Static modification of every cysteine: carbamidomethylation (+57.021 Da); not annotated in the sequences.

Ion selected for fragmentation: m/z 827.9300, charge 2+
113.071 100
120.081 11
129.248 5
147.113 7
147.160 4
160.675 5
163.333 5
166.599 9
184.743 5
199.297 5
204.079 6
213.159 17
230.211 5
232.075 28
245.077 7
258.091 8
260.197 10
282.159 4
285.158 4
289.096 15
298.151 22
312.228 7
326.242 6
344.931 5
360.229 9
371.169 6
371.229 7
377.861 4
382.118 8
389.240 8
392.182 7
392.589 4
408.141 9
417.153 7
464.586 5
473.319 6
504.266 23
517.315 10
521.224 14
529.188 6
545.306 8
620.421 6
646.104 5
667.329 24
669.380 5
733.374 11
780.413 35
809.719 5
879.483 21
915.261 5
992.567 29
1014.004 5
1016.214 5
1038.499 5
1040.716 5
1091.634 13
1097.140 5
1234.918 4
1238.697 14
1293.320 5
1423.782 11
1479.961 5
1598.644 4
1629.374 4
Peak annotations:
147.113 → y1 +K
260.197 → y2 +L
389.240 → y3 +E
504.266 → y4 +D
667.329 → y5 +Y
780.413 → y6 +L
879.483 → y7 +V
992.567 → y8 +L
1091.634 → y9 +V
1238.697 → y10 +F
1423.782 → y13 +GGA
232.075 → b2 +(carb)-GM
289.096 → b3 +G
417.153 → b5 +GA
371.229 → y3-H2O
204.079 → a2
213.159 → int(VL)
245.077 → int(DE)
312.228 → int(VLV)
326.242 → int(LVL)
360.229 → int(FVL)
392.182 → int(LYD)
408.141 → int(YDE)
521.224 → int(LYDE)
120.081 → immonium F
Putative peptide: (carb)-GMGGAFVLVLYDELK
Match probability: 0.50
Other contenders: (carb)-GMGGAFVLVLYDEIK, 0.50
These differ only by I and L, which have the same mass.

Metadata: Source organism: Homo sapiens. The sample: clinical group: histologically normal; time: adult; material: heart; extract: SDS-PAGE gel protein fractionation; method: gel fractionation, LTQ Orbitrap Velos; fraction: 16. Digest: trypsin. Which fragmentation method? HCD.